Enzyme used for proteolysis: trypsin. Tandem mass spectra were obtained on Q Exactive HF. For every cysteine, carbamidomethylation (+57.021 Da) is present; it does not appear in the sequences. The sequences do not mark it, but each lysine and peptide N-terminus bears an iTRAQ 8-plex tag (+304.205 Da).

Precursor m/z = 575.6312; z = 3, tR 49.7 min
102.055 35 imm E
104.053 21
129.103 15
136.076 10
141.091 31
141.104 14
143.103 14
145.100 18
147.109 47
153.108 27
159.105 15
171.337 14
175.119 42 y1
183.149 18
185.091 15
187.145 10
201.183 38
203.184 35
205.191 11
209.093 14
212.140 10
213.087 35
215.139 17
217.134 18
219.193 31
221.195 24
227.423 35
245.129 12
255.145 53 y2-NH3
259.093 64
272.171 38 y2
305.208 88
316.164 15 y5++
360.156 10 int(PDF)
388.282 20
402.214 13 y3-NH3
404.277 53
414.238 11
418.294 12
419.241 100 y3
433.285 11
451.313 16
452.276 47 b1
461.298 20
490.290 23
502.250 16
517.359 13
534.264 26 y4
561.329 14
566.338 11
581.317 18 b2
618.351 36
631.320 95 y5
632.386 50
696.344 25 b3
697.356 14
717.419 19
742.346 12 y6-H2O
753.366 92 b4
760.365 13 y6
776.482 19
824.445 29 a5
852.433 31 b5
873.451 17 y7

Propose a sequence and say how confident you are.
1. FEDGVLEPDFPR (99%)

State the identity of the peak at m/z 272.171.
Assignment for m/z 272.171: y2, i.e. the last 2 residues (PR), charge 1+.

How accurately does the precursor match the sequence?
Against the calculated m/z of 575.6314, the error is -0.4 ppm.

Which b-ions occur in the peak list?
b1, b2, b3, b4 and b5.